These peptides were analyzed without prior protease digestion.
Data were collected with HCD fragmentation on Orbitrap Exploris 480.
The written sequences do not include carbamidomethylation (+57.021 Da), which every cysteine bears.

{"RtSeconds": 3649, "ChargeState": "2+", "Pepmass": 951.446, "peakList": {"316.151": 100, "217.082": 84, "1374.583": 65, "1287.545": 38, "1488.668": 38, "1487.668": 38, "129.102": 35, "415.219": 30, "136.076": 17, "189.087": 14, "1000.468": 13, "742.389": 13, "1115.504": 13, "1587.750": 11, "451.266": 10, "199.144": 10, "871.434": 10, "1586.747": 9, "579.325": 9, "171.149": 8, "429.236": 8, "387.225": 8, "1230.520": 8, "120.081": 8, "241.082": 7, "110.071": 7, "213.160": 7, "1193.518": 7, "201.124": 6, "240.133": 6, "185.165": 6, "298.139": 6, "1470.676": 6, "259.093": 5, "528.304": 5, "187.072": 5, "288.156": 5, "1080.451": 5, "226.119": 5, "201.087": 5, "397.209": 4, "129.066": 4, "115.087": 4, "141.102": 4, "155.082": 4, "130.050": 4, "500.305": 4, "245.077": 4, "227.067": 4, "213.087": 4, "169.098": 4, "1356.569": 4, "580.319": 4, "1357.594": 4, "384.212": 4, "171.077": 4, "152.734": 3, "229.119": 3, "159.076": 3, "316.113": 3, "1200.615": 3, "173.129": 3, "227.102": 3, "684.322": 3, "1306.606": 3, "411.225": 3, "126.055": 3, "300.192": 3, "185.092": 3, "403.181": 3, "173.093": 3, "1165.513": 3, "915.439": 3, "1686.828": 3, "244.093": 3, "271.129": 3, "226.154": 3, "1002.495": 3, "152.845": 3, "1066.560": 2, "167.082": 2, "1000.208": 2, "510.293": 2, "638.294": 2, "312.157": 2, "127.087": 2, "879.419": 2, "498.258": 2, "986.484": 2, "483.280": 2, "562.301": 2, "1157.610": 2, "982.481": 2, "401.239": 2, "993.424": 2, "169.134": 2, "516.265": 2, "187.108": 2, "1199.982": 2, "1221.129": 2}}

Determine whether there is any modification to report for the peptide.
No.

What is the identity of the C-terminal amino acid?
Residue: tyrosine (Y).

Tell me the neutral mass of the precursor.
By the relation M = (m/z − 1.00728) × 2, M is 1900.877 Da.

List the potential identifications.
SEVVLSGDDEEYQRIY, 0.99

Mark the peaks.
316.151 [b3] | 217.082 [b2] | 1374.583 [y11] | 1287.545 [y10] | 1488.668 [y12 M+1] | 1487.668 [y12] | 415.219 [b4] | 136.076 [imm Y] | 189.087 [a2] | 1000.468 [y7] | 742.389 [y5] | 1115.504 [y8] | 1587.750 [y13 M+1] | 451.266 [y3] | 199.144 [int(VV)] | 871.434 [y6] | 1586.747 [y13] | 579.325 [y4] | 171.149 [int(VV-CO)] | 387.225 [a4] | 1230.520 [y9] | 241.082 [int(EE-H2O)] | 213.160 [int(VL)] | 201.124 [int(LS)] | 185.165 [int(VL-CO)] | 298.139 [b3-H2O] | 259.093 [int(EE)] | 528.304 [b5] | 288.156 [a3] | 397.209 [b4-H2O] | 500.305 [a5] | 245.077 [int(DE)] | 227.067 [int(DE-H2O)] | 1356.569 [y11-H2O] | 229.119 [int(EV)] | 173.129 [int(LS-CO)] | 300.192 [int(VLS)] | 510.293 [b5-H2O] | 562.301 [y4-NH3]

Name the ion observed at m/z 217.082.
The peak at m/z 217.082 comes from b2, that is, the first 2 residues (SE), charge 1+.

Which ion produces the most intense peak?
What appears at m/z 316.151 is b3, namely the first 3 residues (SEV), charge 1+.

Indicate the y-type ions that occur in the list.
y3, y4, y5, y6, y7, y8, y9, y10, y11, y12 and y13.

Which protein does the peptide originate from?
Neuroblast differentiation-associated protein AHNAK (AHNAK, Q09666), residues 110 to 125.